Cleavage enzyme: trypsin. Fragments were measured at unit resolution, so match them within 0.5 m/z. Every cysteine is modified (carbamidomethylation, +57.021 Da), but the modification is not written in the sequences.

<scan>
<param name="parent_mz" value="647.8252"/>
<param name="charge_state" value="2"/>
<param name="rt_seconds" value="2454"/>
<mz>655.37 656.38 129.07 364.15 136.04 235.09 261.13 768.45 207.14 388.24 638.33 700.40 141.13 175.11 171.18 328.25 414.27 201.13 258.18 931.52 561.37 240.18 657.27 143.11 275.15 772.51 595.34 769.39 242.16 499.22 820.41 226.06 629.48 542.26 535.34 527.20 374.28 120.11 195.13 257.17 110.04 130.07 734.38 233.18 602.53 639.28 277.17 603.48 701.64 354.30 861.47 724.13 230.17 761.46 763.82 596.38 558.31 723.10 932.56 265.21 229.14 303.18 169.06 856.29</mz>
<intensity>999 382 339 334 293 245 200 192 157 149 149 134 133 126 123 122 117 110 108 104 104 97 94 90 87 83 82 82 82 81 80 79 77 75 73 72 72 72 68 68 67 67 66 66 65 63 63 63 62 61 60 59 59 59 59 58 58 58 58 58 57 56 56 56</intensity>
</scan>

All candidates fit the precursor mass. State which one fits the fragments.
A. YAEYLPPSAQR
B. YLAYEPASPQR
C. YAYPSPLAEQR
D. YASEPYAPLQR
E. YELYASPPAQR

A fits best.

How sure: 99%
Interpreted peaks:
655.37: y6
656.38: y6 M+1
364.15: b3
235.09: b2
768.45: y7
207.14: a2
638.33: y6-NH3
175.11: y1
328.25: y6(2+)
931.52: y8
769.39: y7 M+1
499.22: a4
527.20: b4
374.28: y3
639.28: y6-NH3 M+1
558.31: y5
932.56: y8 M+1
303.18: y2